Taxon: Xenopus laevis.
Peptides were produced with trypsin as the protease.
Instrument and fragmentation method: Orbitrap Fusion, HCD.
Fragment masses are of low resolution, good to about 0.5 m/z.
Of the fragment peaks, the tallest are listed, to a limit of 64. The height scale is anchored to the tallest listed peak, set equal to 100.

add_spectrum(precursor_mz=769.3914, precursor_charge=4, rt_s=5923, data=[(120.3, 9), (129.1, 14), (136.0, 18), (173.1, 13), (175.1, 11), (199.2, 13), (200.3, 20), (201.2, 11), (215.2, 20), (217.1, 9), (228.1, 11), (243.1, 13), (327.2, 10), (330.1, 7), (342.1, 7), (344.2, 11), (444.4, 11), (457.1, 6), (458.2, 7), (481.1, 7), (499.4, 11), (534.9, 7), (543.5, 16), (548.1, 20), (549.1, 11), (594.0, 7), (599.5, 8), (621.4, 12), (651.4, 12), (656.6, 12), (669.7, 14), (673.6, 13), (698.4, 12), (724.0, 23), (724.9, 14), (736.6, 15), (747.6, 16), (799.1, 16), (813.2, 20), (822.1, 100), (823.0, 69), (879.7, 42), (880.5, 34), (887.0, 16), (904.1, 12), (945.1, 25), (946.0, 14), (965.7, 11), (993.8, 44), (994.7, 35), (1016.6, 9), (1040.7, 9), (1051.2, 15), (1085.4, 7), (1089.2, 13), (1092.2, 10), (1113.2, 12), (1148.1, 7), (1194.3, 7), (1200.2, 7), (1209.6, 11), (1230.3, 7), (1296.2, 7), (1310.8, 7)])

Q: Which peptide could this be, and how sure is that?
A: ELVQSTTSENPMDPVTFIQTLPSDLRR - firm, 99%

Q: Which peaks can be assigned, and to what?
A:
y1	175.1
a2	215.2
b2	243.1
b3	342.1
y3	444.4
y9²⁺	543.5
b11²⁺	594.0
y11²⁺	673.6
y12²⁺	724.0
y14-H2O²⁺	813.2
y14²⁺	822.1
y15²⁺	879.7
y16²⁺ or y25³⁺	945.1
y17²⁺	993.8
y9	1085.4
y21-H2O²⁺	1200.2
y21²⁺	1209.6

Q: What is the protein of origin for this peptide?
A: E3 ubiquitin-protein ligase HUWE1 (LOC108704466, A0A8J1LIZ5), residues 3089 to 3115.

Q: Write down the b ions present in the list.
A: b2, b3 and b11.